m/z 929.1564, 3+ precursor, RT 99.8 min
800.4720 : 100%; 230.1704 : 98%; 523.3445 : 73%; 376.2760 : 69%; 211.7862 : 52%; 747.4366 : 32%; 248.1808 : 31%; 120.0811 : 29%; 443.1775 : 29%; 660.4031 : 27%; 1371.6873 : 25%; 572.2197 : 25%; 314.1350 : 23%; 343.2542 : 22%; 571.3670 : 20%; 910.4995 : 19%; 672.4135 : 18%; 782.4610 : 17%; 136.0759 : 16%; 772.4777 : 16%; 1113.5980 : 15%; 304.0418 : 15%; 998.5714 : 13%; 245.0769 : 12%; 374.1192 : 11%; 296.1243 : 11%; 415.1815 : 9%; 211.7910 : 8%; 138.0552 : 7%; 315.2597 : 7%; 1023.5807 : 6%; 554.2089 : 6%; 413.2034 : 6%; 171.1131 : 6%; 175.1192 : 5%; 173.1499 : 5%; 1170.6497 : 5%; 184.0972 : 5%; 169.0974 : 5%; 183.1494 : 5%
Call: [TMT6plex]-LK[Succinyl]TQPTDEEMLFIYSHFK[TMT6plex] (90%)
Modified residues: a TMT 6/10/11-plex tag on the N-terminus, succinylation on K2 and a TMT 6/10/11-plex tag on K18; Precursor error: +0.9 ppm; Bond coverage: 14 of 17; Protein match: Acyl-CoA-binding protein (Dbi, P31786); Precursor neutral mass: 2784.447 Da
Interpreted peaks: {"imm F": 120.08, "imm Y": 136.08, "tag ion": 230.17, "internal-DE": 245.08, "internal-PTD-H2O": 296.12, "internal-PTD": 314.14, "a1": 315.26, "b1": 343.25, "internal-DEE": 374.12, "y1": 376.28, "internal-PTDE": 443.18, "y2": 523.34, "b2": 571.37, "internal-PTDEE": 572.22, "y3": 660.40, "b3": 672.41, "y4": 747.44, "a4": 772.48, "b4-H2O": 782.46, "b4": 800.47, "y5": 910.50, "b6": 998.57, "y6": 1023.58, "b7": 1113.60, "y7": 1170.65, "b9": 1371.69}

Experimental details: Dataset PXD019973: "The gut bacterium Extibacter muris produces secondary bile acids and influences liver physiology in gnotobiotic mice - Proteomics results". The sample material stems from Mus musculus. Experimental condition: material: liver. Cleavage enzyme: trypsin. Instrument = Q Exactive HF.